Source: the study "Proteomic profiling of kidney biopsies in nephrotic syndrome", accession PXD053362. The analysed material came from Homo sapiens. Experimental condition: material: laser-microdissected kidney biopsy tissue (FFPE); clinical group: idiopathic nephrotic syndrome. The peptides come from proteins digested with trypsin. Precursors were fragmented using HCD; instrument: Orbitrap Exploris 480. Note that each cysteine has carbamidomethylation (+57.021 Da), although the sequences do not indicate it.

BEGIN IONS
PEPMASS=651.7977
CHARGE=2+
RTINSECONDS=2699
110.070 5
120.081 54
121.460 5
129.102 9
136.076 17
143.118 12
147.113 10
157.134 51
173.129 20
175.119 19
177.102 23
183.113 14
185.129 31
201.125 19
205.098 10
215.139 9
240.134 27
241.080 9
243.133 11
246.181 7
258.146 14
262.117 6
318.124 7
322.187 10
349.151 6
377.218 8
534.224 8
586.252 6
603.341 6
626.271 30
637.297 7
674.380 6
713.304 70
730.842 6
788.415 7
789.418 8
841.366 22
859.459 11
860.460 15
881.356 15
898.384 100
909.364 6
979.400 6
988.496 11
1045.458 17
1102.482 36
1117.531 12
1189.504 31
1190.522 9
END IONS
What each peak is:
| m/z | ion |
|---|---|
| 175.119 | y1 |
| 626.271 | y5 |
| 713.304 | y6 |
| 841.366 | y7 |
| 898.384 | y8 |
| 1045.458 | y9 |
| 1102.482 | y10 |
| 1189.504 | y11 |
| 201.125 | b2 |
| 258.146 | b3 |
| 318.124 | y2-NH3 |
| 881.356 | y8-NH3 |
| 586.252 | y11-H2O++ |
| 183.113 | b2-H2O |
| 240.134 | b3-H2O |
| 173.129 | a2 |
| 177.102 | internal-GF-CO |
| 205.098 | internal-GF |
| 262.117 | internal-GFG |
| 349.151 | internal-SGFG |
| 120.081 | immonium F |
Rank 1: LSGFGQSGSFCR
Assignment confidence: confident, 99%
Molecular formula: C55H83N17O18S | Monoisotopic mass: 1301.5823 Da | Error: -1.1 ppm | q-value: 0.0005 | Organism: Homo sapiens | Stretches of unproven order: G8-C11